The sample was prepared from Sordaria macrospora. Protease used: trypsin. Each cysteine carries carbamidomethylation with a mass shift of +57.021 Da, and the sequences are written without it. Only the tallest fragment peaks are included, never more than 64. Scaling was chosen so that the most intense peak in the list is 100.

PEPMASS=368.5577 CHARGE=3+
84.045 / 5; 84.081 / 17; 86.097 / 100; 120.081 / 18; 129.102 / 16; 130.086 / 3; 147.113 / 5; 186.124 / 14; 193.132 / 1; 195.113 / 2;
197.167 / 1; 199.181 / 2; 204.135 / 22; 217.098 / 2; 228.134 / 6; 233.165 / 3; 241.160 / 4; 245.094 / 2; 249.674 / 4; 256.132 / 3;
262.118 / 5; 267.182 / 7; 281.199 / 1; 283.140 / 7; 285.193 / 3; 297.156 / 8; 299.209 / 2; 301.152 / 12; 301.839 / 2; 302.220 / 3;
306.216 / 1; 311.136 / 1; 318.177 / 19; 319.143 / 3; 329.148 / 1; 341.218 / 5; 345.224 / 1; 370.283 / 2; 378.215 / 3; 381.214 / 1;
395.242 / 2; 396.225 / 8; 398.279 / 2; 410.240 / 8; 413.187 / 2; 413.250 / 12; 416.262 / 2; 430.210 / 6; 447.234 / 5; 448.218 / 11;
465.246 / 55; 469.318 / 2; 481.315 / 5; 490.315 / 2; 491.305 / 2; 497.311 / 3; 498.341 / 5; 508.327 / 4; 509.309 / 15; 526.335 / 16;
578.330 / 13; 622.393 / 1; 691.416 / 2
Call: GKVQLIFNGK
Conf.: 99%
Mods: none
Formula: C51H86N14O13
Calculated mass: 1102.6499 Da
Mass error: +1.3 ppm
Share of listed intensity explained: 84%
Bonds covered: 8 of 9
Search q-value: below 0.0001
Neutral mass: 1102.651 Da
Residues the ladder does not order: G1-K2
Ions assigned: {"147.113": "y1+ +K", "204.135": "y2+ +G", "318.177": "y3+ +N", "465.246": "y4+ +F", "578.330": "y5+ +I", "691.416": "y6+ +L", "410.240": "y7++ +Q", "186.124": "b2+ +GK", "285.193": "b3+ +V", "413.250": "b4+ +Q", "526.335": "b5+ +L", "129.102": "y1-H2O+", "130.086": "y1-NH3+", "301.152": "y3-NH3+", "447.234": "y4-H2O+", "448.218": "y4-NH3+", "267.182": "b3-H2O+", "395.242": "b4-H2O+", "396.225": "b4-NH3+", "508.327": "b5-H2O+", "509.309": "b5-NH3+", "622.393": "b6-NH3+", "498.341": "a5+", "228.134": "VQ internal", "262.118": "FN internal", "319.143": "FNG internal", "341.218": "VQL internal", "84.045": "imm Q-NH3", "84.081": "imm K-NH3", "86.097": "imm L/I", "120.081": "imm F"}